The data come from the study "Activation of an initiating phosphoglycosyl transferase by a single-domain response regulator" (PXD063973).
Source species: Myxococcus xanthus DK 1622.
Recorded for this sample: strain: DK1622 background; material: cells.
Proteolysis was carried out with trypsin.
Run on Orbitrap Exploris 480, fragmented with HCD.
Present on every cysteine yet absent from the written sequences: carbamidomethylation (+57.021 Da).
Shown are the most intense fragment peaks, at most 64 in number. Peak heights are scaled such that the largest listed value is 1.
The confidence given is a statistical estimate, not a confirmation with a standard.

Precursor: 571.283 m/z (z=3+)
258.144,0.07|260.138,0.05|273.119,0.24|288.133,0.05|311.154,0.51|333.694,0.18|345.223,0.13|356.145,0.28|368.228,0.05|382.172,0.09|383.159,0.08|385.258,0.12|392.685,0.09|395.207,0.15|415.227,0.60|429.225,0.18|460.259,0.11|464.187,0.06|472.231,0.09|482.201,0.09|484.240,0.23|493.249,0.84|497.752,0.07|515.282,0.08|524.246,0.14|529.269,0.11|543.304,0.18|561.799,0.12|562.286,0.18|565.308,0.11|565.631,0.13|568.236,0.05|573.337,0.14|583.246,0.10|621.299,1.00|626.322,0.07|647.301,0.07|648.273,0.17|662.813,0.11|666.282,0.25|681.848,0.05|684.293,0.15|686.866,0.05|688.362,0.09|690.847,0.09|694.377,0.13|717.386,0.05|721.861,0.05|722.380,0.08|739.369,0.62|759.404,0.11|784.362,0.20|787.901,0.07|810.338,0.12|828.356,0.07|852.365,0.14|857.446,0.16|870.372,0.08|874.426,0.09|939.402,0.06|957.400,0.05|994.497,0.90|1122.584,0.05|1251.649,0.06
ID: AYPEEKPIYPEGYR
Confidence: high
PTMs: none | Elemental formula: C80H114N18O24 | Monoisotopic mass: 1710.8253 Da | Intensity explained: 51% | Species: Myxococcus xanthus | Measured neutral mass: 1710.827 Da | Termini: one end was not made by the enzyme | Order not shown by the fragments: A1-Y2, P7-I8, G12-R14
Ions assigned: 395.207 y3 | 524.246 y4 | 621.299 y5 | 311.154 y5++ | 784.362 y6 | 392.685 y6++ | 994.497 y8 | 497.752 y8++ | 1122.584 y9 | 561.799 y9++ | 1251.649 y10 | 626.322 y10++ | 690.847 y11++ | 739.369 y12++ | 493.249 y12+++ | 356.145 PEE internal | 484.240 PEEK internal | 694.377 PEEKPI internal